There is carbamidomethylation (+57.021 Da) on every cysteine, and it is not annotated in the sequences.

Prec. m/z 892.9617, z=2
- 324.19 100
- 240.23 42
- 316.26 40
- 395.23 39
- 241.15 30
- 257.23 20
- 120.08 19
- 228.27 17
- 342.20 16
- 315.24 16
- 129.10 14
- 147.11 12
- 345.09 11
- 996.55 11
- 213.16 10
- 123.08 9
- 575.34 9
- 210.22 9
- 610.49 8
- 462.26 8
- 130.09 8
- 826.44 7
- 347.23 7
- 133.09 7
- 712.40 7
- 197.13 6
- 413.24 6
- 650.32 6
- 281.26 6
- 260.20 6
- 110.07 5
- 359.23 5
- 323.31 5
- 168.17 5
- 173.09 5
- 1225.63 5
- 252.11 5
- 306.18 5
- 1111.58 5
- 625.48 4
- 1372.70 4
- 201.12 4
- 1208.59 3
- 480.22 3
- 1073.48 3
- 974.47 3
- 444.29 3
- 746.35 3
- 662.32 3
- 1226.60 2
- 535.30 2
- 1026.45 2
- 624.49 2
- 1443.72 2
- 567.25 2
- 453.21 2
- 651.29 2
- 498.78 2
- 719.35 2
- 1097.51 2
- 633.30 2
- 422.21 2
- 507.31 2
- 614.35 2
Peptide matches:
* [+27.9949]-VITAFNDGLNHLDSLK (confidence 90%)
Mods: formylation on the N-terminus | Elemental formula: C79H125N21O26 | Theoretical neutral mass: 1783.9105 Da | Error: -0.9 ppm | Intensity explained: 58% | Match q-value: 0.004 | Precursor neutral mass: 1783.909 Da
Identified fragments:
- b3-H2O, 324.19
- b4-H2O, 395.23
- b2, 241.15
- imm F, 120.08
- b3, 342.20
- y1-H2O, 129.10
- y1, 147.11
- y9, 996.55
- a2, 213.16
- y5, 575.34
- y4, 462.26
- y1-NH3, 130.09
- y7, 826.44
- y3, 347.23
- y6, 712.40
- b4, 413.24
- y2, 260.20
- imm H, 110.07
- internal TA, 173.09
- y11, 1225.63
- internal NH, 252.11
- y10, 1111.58
- y12, 1372.70
- internal SL, 201.12
- y11-NH3, 1208.59
- internal NHLD, 480.22
- y13, 1443.72
- internal HLDS, 453.21
- y9²⁺, 498.78
- internal GLNH, 422.21

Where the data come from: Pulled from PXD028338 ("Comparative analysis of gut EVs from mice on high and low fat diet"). The origin of the sample is Mus musculus. Experimental condition: material: small intestine-derived extracellular vesicles; treatment: high-fat diet; extract: ultracentrifugation and sucrose cushion EV pellet. Digestion: trypsin. These spectra were measured on Q Exactive HF.